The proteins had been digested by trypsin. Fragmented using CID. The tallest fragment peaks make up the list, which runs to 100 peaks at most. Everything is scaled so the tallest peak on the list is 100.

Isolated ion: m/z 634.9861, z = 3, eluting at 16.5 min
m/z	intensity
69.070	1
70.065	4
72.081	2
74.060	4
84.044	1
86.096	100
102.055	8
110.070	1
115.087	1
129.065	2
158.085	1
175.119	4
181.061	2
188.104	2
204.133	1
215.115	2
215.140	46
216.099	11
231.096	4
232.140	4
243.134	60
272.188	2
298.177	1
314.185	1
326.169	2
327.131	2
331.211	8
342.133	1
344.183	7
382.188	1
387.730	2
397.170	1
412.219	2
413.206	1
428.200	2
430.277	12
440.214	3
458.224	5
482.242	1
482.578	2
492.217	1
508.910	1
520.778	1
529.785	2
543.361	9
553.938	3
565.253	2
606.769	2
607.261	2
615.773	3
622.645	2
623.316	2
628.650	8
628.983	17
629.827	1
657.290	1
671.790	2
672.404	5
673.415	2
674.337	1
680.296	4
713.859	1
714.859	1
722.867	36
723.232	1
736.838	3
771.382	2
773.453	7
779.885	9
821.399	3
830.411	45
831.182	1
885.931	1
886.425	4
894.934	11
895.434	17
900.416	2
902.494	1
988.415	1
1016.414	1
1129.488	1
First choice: IETNPC(+57.02)REETEIVVGR with an M+1 precursor
Conf.: 0.90
Modifications: carbamidomethylation on C6
Elemental formula: C78H132N24O29S
Monoisotopic mass: 1900.9313 Da
Bonds covered: 13 of 15
Observed mass: 1901.936 Da (M+1 peak)
Stretches of unproven order: C6-E8
Peak labels: P immonium = 70.07, V immonium = 72.08, T immonium = 74.06, E-18 immonium = 84.04, L/I immonium = 86.10, E immonium = 102.06, y1 = 175.12, internal TN-28 = 188.10, y2-17 = 215.12, a2 = 215.14, internal TN = 216.10, internal ET = 231.10, y2 = 232.14, b2 = 243.13, y3-17 = 314.19, b3-18 = 326.17, y3 = 331.21, b3 = 344.18, y4 = 430.28, b4-18 = 440.21, b4 = 458.22, b8-17^2+ = 492.22, y5 = 543.36, b9^2+ = 565.25, b10-18^2+ = 606.77, b10-17^2+ = 607.26, b10^2+ = 615.77, p-18^3+ = 628.65, p-17^3+ = 628.98, b11-17^2+ = 671.79, y6 = 672.40, y11^2+ = 674.34, b11^2+ = 680.30, y12-18^2+ = 713.86, y12^2+ = 722.87, b12^2+ = 736.84, y7 = 773.45, y13^2+ = 779.89, y14-18^2+ = 821.40, y14^2+ = 830.41, y15-18^2+ = 885.93, y15-17^2+ = 886.43, y15^2+ = 894.93, y15^2+ M+1 = 895.43, y8 = 902.49, b9 = 1129.49